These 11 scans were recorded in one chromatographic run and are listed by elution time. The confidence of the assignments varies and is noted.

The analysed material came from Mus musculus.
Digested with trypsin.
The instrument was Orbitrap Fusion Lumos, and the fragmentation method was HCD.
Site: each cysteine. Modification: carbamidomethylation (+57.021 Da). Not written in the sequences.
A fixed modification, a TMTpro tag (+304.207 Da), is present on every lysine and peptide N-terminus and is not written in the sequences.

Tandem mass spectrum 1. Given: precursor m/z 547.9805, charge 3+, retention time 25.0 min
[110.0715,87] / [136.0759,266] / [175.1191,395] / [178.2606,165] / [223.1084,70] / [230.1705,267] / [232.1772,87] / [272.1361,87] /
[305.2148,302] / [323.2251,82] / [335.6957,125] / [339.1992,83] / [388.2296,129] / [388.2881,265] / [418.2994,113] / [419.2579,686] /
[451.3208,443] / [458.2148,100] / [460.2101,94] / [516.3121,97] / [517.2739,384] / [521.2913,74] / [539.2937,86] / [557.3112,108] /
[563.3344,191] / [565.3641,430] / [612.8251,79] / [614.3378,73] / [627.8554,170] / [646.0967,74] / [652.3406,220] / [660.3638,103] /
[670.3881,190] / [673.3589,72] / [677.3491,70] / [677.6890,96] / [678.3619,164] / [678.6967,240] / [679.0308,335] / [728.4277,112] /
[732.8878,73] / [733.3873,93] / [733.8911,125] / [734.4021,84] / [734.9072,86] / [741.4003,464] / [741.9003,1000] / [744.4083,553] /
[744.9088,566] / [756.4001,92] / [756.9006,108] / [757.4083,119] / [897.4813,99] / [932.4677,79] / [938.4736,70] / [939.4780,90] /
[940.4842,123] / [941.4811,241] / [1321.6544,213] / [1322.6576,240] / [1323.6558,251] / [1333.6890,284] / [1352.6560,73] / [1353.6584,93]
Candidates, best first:
* ICKDEVNR - 90%
Share of listed intensity explained: 15%
Peaks accounted for: y1 = 175.12; y3 = 388.23; y4 = 517.27; y7²⁺ = 612.83; b1 = 418.30; b4²⁺ = 563.33; b5²⁺ = 627.86; y2-NH3 = 272.14; tag ion = 305.21

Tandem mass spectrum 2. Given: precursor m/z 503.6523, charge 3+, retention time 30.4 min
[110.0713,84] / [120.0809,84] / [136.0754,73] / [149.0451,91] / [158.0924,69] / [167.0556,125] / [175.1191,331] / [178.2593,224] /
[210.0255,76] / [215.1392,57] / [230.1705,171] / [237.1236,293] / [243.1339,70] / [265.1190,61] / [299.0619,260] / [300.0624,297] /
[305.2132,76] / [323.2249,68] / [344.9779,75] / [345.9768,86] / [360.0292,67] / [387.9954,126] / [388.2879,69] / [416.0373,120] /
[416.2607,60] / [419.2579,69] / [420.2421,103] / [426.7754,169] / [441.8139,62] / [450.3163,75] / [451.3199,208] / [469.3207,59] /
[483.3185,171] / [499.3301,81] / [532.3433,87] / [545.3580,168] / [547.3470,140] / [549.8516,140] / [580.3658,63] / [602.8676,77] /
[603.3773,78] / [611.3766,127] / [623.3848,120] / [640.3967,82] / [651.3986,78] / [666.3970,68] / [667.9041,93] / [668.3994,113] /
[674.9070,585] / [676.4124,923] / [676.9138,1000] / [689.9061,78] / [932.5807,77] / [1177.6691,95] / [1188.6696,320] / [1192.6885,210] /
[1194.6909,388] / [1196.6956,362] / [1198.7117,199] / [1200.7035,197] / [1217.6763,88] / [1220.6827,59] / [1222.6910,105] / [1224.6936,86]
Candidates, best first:
* DKIQQLR - 85%
Share of listed intensity explained: 14%
Peaks accounted for: y1 = 175.12; y3 = 416.26; y6²⁺ = 545.36; b1 = 420.24; b2²⁺ = 426.78; b3²⁺ = 483.32; b4²⁺ = 547.35; b5²⁺ = 611.38; y1-NH3 = 158.09; b5-NH3²⁺ = 602.87; tag ion = 305.21

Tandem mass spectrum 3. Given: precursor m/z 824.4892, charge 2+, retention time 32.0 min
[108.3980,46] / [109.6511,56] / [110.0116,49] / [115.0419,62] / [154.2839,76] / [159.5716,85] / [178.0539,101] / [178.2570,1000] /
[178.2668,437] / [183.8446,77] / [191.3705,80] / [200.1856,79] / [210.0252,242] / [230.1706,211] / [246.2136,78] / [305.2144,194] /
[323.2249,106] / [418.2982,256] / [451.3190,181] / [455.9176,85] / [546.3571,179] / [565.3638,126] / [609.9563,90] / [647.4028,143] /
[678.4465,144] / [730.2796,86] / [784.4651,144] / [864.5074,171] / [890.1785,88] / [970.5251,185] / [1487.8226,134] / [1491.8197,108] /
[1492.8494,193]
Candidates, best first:
* LQTHADLNK - 99%
Share of listed intensity explained: 33%
Peaks accounted for: y1 = 451.32; y2 = 565.36; y3 = 678.45; y5 = 864.51; b1 = 418.30; b2 = 546.36; b3 = 647.40; b4 = 784.47; b6 = 970.53; tag ion = 305.21

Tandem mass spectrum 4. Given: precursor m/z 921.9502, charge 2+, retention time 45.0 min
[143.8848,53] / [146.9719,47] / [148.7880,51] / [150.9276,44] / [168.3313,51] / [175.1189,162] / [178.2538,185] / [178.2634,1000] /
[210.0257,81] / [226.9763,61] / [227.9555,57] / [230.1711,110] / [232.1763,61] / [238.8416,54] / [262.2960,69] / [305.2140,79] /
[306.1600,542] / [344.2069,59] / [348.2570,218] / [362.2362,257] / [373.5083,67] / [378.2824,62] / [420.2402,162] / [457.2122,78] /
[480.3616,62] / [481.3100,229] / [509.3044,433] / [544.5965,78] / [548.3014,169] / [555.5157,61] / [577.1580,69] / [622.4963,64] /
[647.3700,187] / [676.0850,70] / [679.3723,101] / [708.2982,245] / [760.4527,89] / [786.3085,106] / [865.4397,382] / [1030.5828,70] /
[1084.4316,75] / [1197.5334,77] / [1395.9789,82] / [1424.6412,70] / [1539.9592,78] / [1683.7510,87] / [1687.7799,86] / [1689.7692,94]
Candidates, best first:
* DQVIYPDSAEDMR - 99%
Share of listed intensity explained: 25%
Peaks accounted for: y1 = 175.12; y2 = 306.16; y6 = 708.30; b1 = 420.24; b2 = 548.30; b3 = 647.37; b4 = 760.45; tag ion = 305.21

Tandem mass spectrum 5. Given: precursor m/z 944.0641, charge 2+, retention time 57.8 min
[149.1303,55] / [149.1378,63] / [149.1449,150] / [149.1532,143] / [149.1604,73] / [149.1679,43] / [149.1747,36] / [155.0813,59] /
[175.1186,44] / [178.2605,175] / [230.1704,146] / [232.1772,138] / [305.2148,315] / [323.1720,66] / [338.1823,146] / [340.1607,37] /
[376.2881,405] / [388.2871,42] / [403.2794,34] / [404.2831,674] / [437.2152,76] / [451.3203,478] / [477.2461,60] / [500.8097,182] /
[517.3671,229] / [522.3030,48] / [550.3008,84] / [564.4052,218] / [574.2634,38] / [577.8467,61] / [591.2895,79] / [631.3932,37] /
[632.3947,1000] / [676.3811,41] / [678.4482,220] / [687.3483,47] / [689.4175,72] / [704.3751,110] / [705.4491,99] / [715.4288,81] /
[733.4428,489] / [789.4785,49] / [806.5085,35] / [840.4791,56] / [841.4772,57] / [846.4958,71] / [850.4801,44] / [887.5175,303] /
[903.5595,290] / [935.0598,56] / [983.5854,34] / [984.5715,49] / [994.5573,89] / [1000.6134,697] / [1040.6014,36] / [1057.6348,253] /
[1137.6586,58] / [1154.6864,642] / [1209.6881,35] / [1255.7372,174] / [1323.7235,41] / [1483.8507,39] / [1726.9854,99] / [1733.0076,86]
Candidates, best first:
* VLDTPGPPQNLK - 99%
Share of listed intensity explained: 78%
Peaks accounted for: y1 = 451.32; y2 = 564.41; y3 = 678.45; y4 = 806.51; y5 = 903.56; y6 = 1000.61; y6²⁺ = 500.81; y7 = 1057.63; y8 = 1154.69; y8²⁺ = 577.85; y9 = 1255.74; y11 = 1483.85; b1 = 404.28; b2 = 517.37; b3 = 632.39; b4 = 733.44; b6 = 887.52; b7 = 984.57; b9 = 1209.69; b10 = 1323.72; y4-NH3 = 789.48; y6-NH3 = 983.59; y7-NH3 = 1040.60; y8-NH3 = 1137.66; b4-H2O = 715.43; a1 = 376.29; a4 = 705.45; prec-H2O²⁺ = 935.06; internal-PG = 155.08; internal-PPQ = 323.17; internal-PQN = 340.16; internal-PPQN = 437.22; internal-PGPPQ = 477.25; internal-PPQNL = 550.30; internal-PGPPQN = 591.29; tag ion = 305.21

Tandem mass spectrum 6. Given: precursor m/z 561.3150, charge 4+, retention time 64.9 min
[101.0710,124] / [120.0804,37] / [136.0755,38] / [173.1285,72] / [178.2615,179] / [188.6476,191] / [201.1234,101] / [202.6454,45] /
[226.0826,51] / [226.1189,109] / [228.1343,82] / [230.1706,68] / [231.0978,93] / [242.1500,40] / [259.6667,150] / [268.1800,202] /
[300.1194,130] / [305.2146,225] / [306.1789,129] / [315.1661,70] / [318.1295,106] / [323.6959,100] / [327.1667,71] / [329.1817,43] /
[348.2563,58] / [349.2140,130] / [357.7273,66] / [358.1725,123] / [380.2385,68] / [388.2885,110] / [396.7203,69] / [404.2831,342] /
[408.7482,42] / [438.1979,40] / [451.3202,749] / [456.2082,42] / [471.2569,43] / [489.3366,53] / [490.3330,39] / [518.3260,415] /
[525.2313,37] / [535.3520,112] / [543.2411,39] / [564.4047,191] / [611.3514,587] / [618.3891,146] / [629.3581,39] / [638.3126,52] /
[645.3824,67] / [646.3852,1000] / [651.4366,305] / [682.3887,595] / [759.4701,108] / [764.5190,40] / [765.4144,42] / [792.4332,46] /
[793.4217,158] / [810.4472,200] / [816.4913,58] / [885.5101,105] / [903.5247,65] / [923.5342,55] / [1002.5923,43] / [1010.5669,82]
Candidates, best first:
* VNQIGSVTESLQACK - 50%
* VNQIGSVTESIQACK - 50%
Leucine and isoleucine cannot be told apart here.
Peaks accounted for under the best match: y1 = 451.32; y2 = 611.35; y2²⁺ = 306.18; y3 = 682.39; y4 = 810.45; y5 = 923.53; y6 = 1010.57; b1 = 404.28; b2 = 518.33; b3 = 646.39; b4 = 759.47; b5 = 816.49; b6 = 903.52; b7 = 1002.59; y4-H2O = 792.43; y4-NH3 = 793.42; b3-NH3 = 629.36; b6-H2O = 885.51; a2 = 490.33; a3 = 618.39; internal-VT-CO = 173.13; internal-VT = 201.12; internal-TE = 231.10; internal-QI = 242.15; internal-TES-H2O = 300.12; internal-TES = 318.13; internal-SLQ = 329.18; immonium Q = 101.07; tag ion = 305.21

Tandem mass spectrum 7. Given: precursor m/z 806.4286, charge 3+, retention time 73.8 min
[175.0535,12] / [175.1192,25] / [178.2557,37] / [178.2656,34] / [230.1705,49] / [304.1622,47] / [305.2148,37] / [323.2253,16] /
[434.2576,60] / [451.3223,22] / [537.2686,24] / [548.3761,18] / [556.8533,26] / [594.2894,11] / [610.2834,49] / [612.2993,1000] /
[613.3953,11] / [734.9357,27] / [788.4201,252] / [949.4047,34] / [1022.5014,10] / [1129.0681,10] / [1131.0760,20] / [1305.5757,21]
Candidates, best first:
* KIFDLQDWSQEDER - 90%
Share of listed intensity explained: 12%
Peaks accounted for: y1 = 175.12; y2 = 304.16; y7 = 949.40; y10 = 1305.58; b4²⁺ = 556.85; b5²⁺ = 613.40; b7²⁺ = 734.94; tag ion = 305.21

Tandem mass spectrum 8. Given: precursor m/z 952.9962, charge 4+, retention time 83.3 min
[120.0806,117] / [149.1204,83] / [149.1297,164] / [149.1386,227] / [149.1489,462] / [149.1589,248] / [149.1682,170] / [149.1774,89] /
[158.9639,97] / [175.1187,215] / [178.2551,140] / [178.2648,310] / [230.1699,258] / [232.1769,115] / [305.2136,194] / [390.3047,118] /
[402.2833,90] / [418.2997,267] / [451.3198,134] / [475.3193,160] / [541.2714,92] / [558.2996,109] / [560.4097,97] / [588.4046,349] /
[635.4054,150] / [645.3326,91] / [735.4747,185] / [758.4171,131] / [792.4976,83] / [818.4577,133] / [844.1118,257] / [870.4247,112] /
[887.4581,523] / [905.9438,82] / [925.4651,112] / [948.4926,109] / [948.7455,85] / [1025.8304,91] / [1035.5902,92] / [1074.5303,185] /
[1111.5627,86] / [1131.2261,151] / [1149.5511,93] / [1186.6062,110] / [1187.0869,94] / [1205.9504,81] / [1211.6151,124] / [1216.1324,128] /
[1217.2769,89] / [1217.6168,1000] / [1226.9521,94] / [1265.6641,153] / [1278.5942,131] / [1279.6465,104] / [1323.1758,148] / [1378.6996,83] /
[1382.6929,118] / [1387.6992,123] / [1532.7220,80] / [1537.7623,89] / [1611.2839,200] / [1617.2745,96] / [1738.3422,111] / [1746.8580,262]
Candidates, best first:
* IGIFGQDEDVTSKAFTGREFDELSPSAQR - 99%
Share of listed intensity explained: 49%
Peaks accounted for: y1 = 175.12; y5 = 558.30; y6 = 645.33; y7 = 758.42; y8 = 887.46; y10 = 1149.55; y11 = 1278.59; y15²⁺ = 870.42; y16²⁺ = 905.94; y19²⁺ = 1216.13; y20²⁺ = 1265.66; y20³⁺ = 844.11; y21²⁺ = 1323.18; y22²⁺ = 1387.70; y22³⁺ = 925.47; y25²⁺ = 1537.76; y26²⁺ = 1611.28; y26³⁺ = 1074.53; y28³⁺ = 1131.23; b1 = 418.30; b2 = 475.32; b3 = 588.40; b4 = 735.47; b5 = 792.50; b7 = 1035.59; b9 = 1279.65; b10 = 1378.70; y5-NH3 = 541.27; a1 = 390.30; a3 = 560.41; prec-H2O⁴⁺ = 948.49; prec-NH3⁴⁺ = 948.75; immonium F = 120.08; tag ion = 305.21

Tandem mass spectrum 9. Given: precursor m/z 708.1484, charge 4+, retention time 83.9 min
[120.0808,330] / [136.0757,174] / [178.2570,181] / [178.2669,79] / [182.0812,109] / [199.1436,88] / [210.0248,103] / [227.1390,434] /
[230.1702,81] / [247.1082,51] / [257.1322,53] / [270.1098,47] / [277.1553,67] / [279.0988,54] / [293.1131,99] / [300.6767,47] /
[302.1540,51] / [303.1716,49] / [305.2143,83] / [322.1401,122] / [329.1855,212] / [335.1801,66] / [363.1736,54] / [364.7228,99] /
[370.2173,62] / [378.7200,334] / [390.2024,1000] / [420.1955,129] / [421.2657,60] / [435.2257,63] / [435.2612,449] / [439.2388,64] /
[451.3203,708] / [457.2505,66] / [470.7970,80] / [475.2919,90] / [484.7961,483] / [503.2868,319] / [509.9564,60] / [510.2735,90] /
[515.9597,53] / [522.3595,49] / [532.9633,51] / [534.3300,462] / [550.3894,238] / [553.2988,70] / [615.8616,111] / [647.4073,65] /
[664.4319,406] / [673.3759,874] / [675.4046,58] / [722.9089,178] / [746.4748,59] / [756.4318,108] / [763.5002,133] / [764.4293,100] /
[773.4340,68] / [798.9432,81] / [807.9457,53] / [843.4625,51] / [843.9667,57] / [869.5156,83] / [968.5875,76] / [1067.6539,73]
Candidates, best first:
* GTHGVIVVYDVTSAESFVNVK - 99%
Share of listed intensity explained: 60%
Peaks accounted for: y1 = 451.32; y2 = 550.39; y3 = 664.43; y4 = 763.50; b3²⁺ = 300.68; b4²⁺ = 329.19; b5 = 756.43; b5²⁺ = 378.72; b6 = 869.52; b6²⁺ = 435.26; b7 = 968.59; b7²⁺ = 484.80; b8 = 1067.65; b8²⁺ = 534.33; b9²⁺ = 615.86; b10²⁺ = 673.38; b11²⁺ = 722.91; b12²⁺ = 773.43; y3-NH3 = 647.41; y4-NH3 = 746.47; b12-H2O²⁺ = 764.43; b13-H2O²⁺ = 807.95; b14-H2O²⁺ = 843.46; internal-VV = 199.14; internal-YD = 279.10; internal-IVVY = 475.29; immonium F = 120.08; immonium Y = 136.08; tag ion = 305.21; b14-H2O²⁺ iso1 = 843.97

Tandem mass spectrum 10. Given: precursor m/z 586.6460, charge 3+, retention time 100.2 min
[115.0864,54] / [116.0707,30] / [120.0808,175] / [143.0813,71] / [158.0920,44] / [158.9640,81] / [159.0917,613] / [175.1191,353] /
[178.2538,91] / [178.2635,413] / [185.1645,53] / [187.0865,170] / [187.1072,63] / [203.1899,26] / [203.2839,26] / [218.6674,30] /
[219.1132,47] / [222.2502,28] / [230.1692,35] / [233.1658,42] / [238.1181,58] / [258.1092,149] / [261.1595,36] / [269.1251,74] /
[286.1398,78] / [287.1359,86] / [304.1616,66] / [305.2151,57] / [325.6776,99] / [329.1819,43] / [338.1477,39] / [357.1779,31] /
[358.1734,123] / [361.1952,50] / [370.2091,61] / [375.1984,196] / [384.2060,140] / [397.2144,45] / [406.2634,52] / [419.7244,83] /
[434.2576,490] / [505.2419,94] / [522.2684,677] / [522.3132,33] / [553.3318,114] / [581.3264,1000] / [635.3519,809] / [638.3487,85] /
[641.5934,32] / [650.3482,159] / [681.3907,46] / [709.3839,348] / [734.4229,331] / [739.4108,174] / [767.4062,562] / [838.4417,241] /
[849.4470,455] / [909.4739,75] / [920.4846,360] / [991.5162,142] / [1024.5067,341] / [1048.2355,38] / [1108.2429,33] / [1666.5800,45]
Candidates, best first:
* EFWAADVIFAER - 99%
Share of listed intensity explained: 76%
Peaks accounted for: y1 = 175.12; y2 = 304.16; y3 = 375.20; y4 = 522.27; y5 = 635.35; y6 = 734.42; y7 = 849.45; y8 = 920.48; y9 = 991.52; b1 = 434.26; b2 = 581.33; b3 = 767.41; b4 = 838.44; b5 = 909.47; b6 = 1024.51; y1-NH3 = 158.09; y2-NH3 = 287.14; y3-NH3 = 358.17; y4-NH3 = 505.24; a1 = 406.26; a2 = 553.33; a3 = 739.41; internal-AA-CO = 115.09; internal-AA = 143.08; internal-FA = 219.11; internal-IF-CO = 233.17; internal-AAD = 258.11; internal-IF = 261.16; internal-ADV = 286.14; internal-AADV = 357.18; immonium F = 120.08; immonium W = 159.09; tag ion = 305.22

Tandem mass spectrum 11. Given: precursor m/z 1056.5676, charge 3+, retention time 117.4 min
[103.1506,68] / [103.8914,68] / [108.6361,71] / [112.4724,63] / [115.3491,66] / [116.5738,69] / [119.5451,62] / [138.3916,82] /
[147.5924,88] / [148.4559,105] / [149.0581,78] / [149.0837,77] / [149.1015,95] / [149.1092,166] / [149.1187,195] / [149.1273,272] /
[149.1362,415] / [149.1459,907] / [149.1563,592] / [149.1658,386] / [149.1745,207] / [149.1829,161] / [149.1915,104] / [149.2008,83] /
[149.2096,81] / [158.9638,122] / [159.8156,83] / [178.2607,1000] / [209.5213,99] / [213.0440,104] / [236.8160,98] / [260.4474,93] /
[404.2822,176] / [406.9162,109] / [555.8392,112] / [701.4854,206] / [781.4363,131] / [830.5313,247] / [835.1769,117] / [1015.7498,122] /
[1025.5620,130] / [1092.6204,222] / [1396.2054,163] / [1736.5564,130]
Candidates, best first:
* VILAEFDYTAQPLETFPFDQSK - 90%
Share of listed intensity explained: 14%
Peaks accounted for: y4 = 781.44; y6 = 1025.56; b1 = 404.28; b4 = 701.49; b5 = 830.53; b7 = 1092.62